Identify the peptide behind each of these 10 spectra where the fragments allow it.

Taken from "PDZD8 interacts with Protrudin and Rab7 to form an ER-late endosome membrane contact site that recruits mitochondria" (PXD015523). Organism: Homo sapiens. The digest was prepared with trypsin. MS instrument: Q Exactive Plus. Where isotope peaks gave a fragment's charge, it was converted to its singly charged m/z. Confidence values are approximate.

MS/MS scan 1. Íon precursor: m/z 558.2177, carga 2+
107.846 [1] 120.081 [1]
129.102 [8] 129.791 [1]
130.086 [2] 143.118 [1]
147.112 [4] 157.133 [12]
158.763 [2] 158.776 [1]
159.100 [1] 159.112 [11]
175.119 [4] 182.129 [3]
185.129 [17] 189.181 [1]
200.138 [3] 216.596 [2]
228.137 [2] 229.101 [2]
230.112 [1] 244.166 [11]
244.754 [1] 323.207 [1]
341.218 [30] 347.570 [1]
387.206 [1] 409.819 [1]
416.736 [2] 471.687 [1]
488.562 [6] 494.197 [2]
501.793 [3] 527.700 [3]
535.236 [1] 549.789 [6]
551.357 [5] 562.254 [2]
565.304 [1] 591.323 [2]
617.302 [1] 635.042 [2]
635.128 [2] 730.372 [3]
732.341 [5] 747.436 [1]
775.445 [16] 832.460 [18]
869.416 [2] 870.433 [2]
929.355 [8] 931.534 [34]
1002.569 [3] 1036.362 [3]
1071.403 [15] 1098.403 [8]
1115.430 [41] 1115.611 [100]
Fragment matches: -
Interpretation: unidentified

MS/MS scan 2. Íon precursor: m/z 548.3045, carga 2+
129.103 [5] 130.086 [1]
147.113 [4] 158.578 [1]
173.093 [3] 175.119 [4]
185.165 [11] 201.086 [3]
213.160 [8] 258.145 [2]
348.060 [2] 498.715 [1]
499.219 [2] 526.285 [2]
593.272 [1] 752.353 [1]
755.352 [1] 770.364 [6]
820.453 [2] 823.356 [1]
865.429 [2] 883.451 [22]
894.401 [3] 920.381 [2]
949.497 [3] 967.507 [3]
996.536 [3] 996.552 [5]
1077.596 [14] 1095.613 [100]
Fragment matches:
y1	147.113
y8	967.507
b7	820.453
b8	949.497
y1-H2O	129.103
y1-NH3	130.086
y2-H2O	258.145
Interpretation: KQAHRQAEK, 0.75; or none of these, 0.25

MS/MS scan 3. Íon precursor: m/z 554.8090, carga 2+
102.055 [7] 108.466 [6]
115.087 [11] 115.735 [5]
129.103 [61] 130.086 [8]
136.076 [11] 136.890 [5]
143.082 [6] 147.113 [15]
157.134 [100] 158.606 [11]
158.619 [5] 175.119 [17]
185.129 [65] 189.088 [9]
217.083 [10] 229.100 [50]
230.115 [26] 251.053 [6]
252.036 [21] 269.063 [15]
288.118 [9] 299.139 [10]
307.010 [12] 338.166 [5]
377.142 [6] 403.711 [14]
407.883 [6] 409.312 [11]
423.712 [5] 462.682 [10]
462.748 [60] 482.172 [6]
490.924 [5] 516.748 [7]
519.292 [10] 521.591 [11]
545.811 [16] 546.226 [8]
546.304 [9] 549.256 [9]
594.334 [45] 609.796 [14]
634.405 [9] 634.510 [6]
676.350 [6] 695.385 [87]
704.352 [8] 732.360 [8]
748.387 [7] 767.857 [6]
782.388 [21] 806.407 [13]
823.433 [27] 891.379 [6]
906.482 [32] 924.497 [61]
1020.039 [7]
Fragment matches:
y1	147.113
y6	594.334
y7	695.385
y8	823.433
y9	924.497
y9^2	462.748
y10^2	519.292
b2	185.129
y1-H2O	129.103
y1-NH3	130.086
y8-NH3	806.407
y8-NH3^2	403.711
y9-H2O	906.482
b9-NH3^2	423.712
a2	157.134
precursor-H2O^2	545.811
precursor-NH3^2	546.304
internal-TQ	230.115
Interpretation: ALTQTGGPHVK, 0.95

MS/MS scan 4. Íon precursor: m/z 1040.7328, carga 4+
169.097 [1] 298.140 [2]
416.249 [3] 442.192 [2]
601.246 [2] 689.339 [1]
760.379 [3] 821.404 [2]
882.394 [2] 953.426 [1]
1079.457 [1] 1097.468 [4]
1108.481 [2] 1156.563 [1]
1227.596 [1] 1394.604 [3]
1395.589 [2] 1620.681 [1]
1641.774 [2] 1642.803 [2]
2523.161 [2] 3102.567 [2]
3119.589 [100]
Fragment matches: -
Interpretation: unknown

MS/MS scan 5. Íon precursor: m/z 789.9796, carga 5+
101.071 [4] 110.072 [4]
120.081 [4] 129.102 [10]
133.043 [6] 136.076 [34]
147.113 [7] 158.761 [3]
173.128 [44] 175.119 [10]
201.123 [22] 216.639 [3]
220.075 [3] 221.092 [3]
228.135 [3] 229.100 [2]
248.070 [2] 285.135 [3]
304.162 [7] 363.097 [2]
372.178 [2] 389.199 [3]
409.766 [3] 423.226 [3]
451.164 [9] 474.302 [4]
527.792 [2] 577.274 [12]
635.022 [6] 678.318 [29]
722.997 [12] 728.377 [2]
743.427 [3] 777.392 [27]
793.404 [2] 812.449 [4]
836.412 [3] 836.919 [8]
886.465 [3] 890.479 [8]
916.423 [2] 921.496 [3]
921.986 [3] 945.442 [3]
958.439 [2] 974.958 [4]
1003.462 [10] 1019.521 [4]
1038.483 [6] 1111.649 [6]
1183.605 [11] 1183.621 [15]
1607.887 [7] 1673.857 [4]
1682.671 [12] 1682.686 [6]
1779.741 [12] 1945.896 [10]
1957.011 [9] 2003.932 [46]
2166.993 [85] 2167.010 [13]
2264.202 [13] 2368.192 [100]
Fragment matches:
y1	147.113
y7	743.427
y15	1607.887
y17^2	921.496
y18	1957.011
y21	2264.202
b2	248.070
b3	363.097
b16	1682.686
b17	1779.741
y1-H2O	129.102
y2-NH3	201.123
a1	133.043
a2	220.075
Imm-Q	101.071
Imm-H	110.072
Imm-Y	136.076
Interpretation: C(cam)SDAAGYPHATHDLEGPPLDAYSIQGQHTISPLDLAK, 0.90

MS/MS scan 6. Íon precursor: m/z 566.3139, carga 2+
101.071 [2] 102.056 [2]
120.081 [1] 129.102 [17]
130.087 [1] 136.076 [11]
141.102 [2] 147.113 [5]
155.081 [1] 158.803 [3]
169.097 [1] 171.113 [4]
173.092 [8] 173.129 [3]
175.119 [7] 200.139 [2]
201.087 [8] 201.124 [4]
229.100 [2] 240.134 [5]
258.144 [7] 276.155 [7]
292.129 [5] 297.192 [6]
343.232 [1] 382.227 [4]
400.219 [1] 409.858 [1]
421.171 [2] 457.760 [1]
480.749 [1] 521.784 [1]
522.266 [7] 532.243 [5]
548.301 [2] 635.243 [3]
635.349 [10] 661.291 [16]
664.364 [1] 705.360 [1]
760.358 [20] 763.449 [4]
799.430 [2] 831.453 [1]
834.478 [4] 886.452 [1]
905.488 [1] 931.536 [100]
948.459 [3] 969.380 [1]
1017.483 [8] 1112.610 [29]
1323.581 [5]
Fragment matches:
y1	175.119
y4	522.266
y5	635.349
y6	763.449
y6^2	382.227
y7	834.478
y8	931.536
b2	201.087
y8-NH3^2	457.760
y9-H2O^2	521.784
b5-H2O^2	240.134
a2	173.092
internal-PA-CO	141.102
internal-PA	169.097
internal-AK	200.139
internal-PAK	297.192
Imm-E	102.056
Imm-F	120.081
Interpretation: AEPAKIEAFR, 0.80; or none of these, 0.20

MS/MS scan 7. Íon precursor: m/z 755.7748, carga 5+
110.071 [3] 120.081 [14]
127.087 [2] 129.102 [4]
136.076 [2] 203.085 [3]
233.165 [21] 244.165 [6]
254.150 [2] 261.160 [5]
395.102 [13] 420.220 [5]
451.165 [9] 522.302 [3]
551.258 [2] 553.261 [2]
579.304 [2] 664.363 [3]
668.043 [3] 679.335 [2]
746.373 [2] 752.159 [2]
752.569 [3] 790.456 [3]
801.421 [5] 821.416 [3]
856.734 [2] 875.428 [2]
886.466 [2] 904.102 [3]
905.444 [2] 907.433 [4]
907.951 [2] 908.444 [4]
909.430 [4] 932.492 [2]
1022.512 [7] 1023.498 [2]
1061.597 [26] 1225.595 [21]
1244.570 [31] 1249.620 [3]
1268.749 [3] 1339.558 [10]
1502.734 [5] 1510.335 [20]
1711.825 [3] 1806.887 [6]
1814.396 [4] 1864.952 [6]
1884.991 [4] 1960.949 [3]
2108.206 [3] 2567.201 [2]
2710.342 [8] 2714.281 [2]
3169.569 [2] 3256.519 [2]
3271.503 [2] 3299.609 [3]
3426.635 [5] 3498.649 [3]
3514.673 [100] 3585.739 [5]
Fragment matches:
y2	244.165
y6	664.363
y7	801.421
y9	1061.597
y17	1960.949
y24	2710.342
y24^3	904.102
y31	3514.673
y32^2	1814.396
b2	261.160
b16^2	907.951
b23	2567.201
b24	2714.281
b24^3	905.444
y1-H2O	129.102
y22-H2O^2	1249.620
a2	233.165
precursor-H2O^5	752.159
Imm-H	110.071
Imm-F	120.081
Imm-Y	136.076
Interpretation: FISEQVSHHPPISAFHSEGLNHDFLFHGSIYPK, 0.90

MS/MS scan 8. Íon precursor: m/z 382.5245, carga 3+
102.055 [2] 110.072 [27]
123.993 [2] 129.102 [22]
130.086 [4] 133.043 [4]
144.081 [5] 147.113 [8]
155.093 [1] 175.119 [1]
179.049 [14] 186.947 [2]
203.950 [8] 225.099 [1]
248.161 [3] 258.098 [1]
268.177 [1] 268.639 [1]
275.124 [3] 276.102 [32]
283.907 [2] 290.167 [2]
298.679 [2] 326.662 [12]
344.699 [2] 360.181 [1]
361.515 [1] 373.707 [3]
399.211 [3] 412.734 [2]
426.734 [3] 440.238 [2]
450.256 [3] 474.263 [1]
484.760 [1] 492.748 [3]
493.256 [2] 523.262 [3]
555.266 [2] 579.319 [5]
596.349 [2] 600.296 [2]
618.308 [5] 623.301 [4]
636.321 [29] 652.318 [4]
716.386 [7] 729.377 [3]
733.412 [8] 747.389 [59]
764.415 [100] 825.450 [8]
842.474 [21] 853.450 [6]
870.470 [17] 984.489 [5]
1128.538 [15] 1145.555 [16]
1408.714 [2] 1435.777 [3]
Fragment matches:
y1	179.049
y2	276.102
b5	596.349
b5^2	298.679
b6	733.412
b7	870.470
b2-NH3	268.177
b5-NH3^2	290.167
b6-NH3	716.386
b7-NH3	853.450
b7-H2O^2	426.734
a7	842.474
Imm-H	110.072
Imm-C(cam)	133.043
Interpretation: KRVPDHHPC(cam), 0.60; or none of these, 0.40

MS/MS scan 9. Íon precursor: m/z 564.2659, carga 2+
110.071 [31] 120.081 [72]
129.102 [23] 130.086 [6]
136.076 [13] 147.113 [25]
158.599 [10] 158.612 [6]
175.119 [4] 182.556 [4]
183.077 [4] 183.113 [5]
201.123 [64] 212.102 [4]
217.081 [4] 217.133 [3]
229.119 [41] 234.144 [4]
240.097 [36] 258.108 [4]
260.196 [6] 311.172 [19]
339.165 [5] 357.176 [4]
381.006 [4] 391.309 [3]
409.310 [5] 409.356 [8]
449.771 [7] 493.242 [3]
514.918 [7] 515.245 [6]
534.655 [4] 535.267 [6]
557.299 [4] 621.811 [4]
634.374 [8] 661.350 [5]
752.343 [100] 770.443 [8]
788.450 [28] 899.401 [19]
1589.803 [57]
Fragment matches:
y1	147.113
y2	234.144
y6	752.343
y7	899.401
b2	229.119
y1-H2O	129.102
y1-NH3	130.086
a2	201.123
internal-ES	217.081
Imm-F	120.081
Imm-Y	136.076
Interpretation: DLFPYEESK, 0.60; or none of these, 0.40

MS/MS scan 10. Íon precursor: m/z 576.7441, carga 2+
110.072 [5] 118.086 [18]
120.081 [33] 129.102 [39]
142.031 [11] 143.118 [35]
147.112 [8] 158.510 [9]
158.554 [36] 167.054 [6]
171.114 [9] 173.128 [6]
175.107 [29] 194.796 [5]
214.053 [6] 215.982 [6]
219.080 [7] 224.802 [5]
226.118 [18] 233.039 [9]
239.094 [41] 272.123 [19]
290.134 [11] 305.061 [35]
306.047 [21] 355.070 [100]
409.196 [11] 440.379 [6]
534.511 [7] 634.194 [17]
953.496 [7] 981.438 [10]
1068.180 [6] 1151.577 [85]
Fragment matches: -
Interpretation: none found